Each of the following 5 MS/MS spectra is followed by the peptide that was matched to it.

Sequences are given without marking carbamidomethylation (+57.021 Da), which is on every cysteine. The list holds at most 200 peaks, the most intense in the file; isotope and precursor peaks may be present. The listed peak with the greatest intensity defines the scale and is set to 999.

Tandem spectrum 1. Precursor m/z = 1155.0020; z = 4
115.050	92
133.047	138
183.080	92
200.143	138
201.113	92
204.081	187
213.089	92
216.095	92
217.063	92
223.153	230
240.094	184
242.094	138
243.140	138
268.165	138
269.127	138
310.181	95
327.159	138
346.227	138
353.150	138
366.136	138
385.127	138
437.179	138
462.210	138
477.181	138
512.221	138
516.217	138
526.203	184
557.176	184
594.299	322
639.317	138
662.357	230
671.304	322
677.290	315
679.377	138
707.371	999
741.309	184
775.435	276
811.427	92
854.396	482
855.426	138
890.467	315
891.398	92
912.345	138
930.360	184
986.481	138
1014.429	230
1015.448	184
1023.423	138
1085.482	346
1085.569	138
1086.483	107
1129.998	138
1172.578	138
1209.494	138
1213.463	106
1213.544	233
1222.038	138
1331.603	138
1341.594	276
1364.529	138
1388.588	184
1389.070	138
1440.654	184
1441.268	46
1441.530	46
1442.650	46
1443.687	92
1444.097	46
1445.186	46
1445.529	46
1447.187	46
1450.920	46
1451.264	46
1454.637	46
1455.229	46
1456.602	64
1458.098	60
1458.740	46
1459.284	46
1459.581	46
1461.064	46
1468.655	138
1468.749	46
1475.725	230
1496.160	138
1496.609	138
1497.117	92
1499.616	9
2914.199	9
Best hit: HILDDIM[+15.9949]CAQQVVSSQEGM[+15.9949]NAWDSWSQHCSGHDLSEWLK
P(correct): 90%
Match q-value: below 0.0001
Neutral mass: 4615.979 Da
Order not shown by the fragments: H1-D5, V13-S14, S15-Q16, E17-M19, N20-Q27, C29-H32, S35-K39
Peak annotations: a(2) 223.153 | b(3)-H2O 346.227 | internal HCS 385.127 | b(5) 594.299 | y(5) 662.357 | b(11) 2+ 671.304 | a(6) 679.377 | b(6) 707.371 | y(6) 775.435 | b(7) 854.396 | y(7) 890.467 | b(8) 1014.429 | b(9) 1085.482 | b(9) isotope 1086.483 | b(10) 1213.544 | y(20) 2+ 1222.038 | y(11) 1331.603 | b(11) 1341.594 | y(23) 2+ 1388.588 | b(12) 1440.654 | y(24)-NH3 2+ 1444.097 | y(12) 1468.655 | y(25) 2+ 1496.160

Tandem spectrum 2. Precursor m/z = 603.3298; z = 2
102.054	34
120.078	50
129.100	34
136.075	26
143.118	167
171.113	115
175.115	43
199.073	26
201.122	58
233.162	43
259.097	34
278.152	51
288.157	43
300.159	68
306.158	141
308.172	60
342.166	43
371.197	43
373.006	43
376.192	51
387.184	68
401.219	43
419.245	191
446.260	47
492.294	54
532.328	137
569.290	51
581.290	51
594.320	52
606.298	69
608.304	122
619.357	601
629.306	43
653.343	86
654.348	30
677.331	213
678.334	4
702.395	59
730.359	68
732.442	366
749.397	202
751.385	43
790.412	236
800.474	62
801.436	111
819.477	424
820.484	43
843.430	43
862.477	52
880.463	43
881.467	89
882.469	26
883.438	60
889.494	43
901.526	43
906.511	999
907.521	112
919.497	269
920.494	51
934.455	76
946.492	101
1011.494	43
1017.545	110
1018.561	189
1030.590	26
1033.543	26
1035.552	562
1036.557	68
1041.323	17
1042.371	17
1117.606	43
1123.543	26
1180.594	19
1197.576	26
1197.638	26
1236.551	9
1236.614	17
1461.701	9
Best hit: GLESSLSLLMR
P(correct): 99%
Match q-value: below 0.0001
Neutral mass: 1204.645 Da
Order not shown by the fragments: G1-L2, M10-R11
Peak annotations: immonium E 102.054 | a(2) 143.118 | b(2) 171.113 | internal SL 201.122 | internal SSL 288.157 | b(3) 300.159 | y(2) 306.158 | b(4) 387.184 | y(3) 419.245 | y(4) 532.328 | b(6)-H2O 569.290 | parent-H2O 2+ 594.320 | y(5) 619.357 | y(6) 732.442 | y(7) 819.477 | y(7) isotope 820.484 | y(8)-NH3 889.494 | y(8) 906.511 | y(8) isotope 907.521 | y(9)-H2O 1017.545 | y(9) 1035.552 | y(9) isotope 1036.557

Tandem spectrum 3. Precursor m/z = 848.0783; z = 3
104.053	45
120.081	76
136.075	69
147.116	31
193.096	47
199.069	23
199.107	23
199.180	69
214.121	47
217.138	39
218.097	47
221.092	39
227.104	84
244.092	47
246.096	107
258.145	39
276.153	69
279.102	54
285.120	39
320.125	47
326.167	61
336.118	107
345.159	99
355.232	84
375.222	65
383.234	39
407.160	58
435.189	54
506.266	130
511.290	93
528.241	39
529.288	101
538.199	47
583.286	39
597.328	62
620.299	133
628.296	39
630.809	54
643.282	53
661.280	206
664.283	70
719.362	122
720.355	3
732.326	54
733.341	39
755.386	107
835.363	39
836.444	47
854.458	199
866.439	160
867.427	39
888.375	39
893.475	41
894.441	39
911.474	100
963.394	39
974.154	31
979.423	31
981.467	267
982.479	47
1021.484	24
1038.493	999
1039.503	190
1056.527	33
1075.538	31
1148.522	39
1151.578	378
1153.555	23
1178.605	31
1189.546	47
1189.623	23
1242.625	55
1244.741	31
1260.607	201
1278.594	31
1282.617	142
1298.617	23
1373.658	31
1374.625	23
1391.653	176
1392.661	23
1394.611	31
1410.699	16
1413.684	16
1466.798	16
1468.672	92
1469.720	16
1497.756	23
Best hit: ILQSSPEVGYDAMLGDFVNMVEK
P(correct): 99%
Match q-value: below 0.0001
Neutral mass: 2541.213 Da
Order not shown by the fragments: I1-Q3, P6-E7, E22-K23
Peak annotations: immonium M 104.053 | immonium F 120.081 | immonium Y 136.075 | internal GY-CO 193.096 | internal PE-CO 199.107 | a(2) 199.180 | internal GY 221.092 | internal PE 227.104 | y(2)-H2O 258.145 | y(2) 276.153 | internal GDF 320.125 | internal PEV 326.167 | internal GYD 336.118 | internal VNM 345.159 | b(3) 355.232 | y(3) 375.222 | y(4) 506.266 | b(5)-H2O 511.290 | b(5) 529.288 | y(5) 620.299 | internal PEVGYD 661.280 | y(6) 719.362 | b(7) 755.386 | b(8)-H2O 836.444 | b(8) 854.458 | y(7) 866.439 | b(9)-H2O 893.475 | b(9)-NH3 894.441 | b(9) 911.474 | y(8) 981.467 | y(8) isotope 982.479 | y(9)-NH3 1021.484 | y(9) 1038.493 | y(9) isotope 1039.503 | b(10)-H2O 1056.527 | y(10) 1151.578 | b(11) 1189.546 | b(12) 1260.607 | y(11) 1282.617 | b(13)-H2O 1373.658 | b(13)-NH3 1374.625 | b(13) 1391.653 | b(13) isotope 1392.661 | y(13) 1468.672

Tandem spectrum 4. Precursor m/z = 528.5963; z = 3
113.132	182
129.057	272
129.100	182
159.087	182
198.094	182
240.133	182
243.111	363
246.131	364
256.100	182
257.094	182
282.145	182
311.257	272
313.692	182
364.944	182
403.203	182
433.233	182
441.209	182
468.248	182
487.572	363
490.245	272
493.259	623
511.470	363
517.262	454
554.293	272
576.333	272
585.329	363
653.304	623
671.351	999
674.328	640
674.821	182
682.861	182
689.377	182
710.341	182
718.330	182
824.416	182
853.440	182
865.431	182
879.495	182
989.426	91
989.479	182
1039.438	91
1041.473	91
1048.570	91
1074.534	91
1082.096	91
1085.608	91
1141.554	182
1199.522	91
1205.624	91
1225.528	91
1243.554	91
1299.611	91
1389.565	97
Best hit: NQSLEFSAMKAETK
P(correct): 85%
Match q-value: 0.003
Neutral mass: 1582.767 Da
Order not shown by the fragments: N1-Q2, S3-L4, E5-F6, S7-M9, K10-K14
Peak annotations: b(2) 243.111 | y(8) 2+ 433.233 | y(5) 576.333 | y(12) 2+ 671.351 | y(6)-H2O 689.377 | b(13)-H2O 2+ 710.341 | y(8) 865.431 | y(10) 1141.554

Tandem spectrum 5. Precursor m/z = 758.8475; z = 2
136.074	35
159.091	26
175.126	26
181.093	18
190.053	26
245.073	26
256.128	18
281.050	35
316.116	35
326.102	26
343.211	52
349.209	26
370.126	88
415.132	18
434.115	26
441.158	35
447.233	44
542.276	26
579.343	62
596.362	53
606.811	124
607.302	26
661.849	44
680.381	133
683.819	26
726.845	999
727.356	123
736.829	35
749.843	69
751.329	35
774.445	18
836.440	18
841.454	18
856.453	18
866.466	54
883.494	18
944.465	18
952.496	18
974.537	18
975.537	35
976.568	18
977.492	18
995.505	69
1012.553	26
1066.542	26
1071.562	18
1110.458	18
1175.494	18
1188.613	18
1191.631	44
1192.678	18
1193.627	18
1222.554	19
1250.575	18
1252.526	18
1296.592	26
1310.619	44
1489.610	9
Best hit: [+42.0106]-M[+15.9949]DEAEWTPRPAR
P(correct): 99%
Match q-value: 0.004
Neutral mass: 1515.680 Da
Order not shown by the fragments: A4-E5, P8-R9, P10-R12
Peak annotations: immonium W 159.091 | b(1) 190.053 | internal DEA 316.116 | y(3) 343.211 | y(6) 2+ 349.209 | b(3)-CH4SO 370.126 | b(3) 434.115 | y(5)-NH3 579.343 | y(5) 596.362 | y(10) 2+ 606.811 | y(6)-NH3 680.381 | parent-CH4SO 2+ 726.845 | parent-H2O 2+ 749.843 | y(7)-NH3 866.466 | y(7) 883.494 | y(8)-NH3 995.505 | y(9)-NH3 1066.542 | y(11)-NH3 1310.619

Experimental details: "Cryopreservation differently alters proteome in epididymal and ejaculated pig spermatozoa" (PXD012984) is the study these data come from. The specimen is from Sus scrofa domesticus. Recorded for this sample: material: spermatozoa. Digest: trypsin. The peptides were measured on TripleTOF 5600.